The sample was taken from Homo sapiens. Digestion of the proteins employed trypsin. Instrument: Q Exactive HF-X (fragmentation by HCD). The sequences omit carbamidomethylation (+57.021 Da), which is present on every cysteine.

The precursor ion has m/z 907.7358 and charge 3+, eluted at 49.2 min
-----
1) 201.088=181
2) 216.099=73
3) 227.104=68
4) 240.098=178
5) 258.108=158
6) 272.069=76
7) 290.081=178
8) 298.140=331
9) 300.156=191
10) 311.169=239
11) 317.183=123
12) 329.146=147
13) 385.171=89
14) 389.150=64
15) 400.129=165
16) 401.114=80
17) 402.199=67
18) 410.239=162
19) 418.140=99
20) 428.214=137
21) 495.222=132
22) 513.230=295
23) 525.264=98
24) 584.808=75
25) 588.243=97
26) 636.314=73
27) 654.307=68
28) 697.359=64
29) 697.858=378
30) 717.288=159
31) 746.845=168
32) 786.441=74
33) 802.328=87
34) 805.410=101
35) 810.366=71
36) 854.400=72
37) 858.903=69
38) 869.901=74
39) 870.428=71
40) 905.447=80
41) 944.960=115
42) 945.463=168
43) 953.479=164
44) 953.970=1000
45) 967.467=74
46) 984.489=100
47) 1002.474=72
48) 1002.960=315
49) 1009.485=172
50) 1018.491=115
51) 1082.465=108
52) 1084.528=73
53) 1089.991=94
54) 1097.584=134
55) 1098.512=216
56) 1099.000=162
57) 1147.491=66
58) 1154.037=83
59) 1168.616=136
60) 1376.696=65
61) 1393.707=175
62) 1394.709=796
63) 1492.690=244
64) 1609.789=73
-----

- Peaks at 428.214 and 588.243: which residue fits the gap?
  The residue matching the gap of 160.029 is cysteine (C) with carbamidomethylation, residue mass 160.031.

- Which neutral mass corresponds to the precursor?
  Evaluating 3 × (m/z − 1.00728) gives 2720.186 Da.

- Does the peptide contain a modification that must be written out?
  Yes, phosphorylation on S16, a SILAC label on K18 and a SILAC label on K23.

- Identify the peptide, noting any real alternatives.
  * VAEQCEPAESQPEALS(ph)EK(+4)EDVCK(+4)	99%

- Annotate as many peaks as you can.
  internal AE at 201.09, internal SQ at 216.10, internal EP at 227.10, internal EQ-H2O at 240.10, internal EQ at 258.11, internal CE-H2O at 272.07, internal CE at 290.08, internal EPA at 298.14, b3+ at 300.16, y2+ at 311.17, internal AEQ at 329.15, internal PAES at 385.17, internal EQC-H2O at 400.13, y3+ at 410.24, internal EQC at 418.14, b4+ at 428.21, internal PAESQ at 513.23, y4+ at 525.26, y10-H3PO4++ at 584.81, b5+ at 588.24, y5+ at 654.31, y12-H3PO4++ at 697.86, b6+ at 717.29, y12++ at 746.85, y14-H3PO4++ at 805.41, y14++ at 854.40, y16-H3PO4++ at 905.45, y17-H3PO4++ at 953.97, y8-H3PO4+ at 984.49, y17++ at 1002.96, y18-H3PO4++ at 1018.49, y8+ at 1082.47, y9-H3PO4+ at 1097.58, y19-H3PO4++ at 1098.51, y19++ at 1147.49, y10-H3PO4+ at 1168.62, y12-H3PO4+ at 1394.71, y12+ at 1492.69, y14-H3PO4+ at 1609.79

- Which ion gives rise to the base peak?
  Ion y17-H3PO4++ is the peak at m/z 953.970: the last 17 residues (PAESQPEALSEKEDVCK), charge 2+ after loss of phosphoric acid.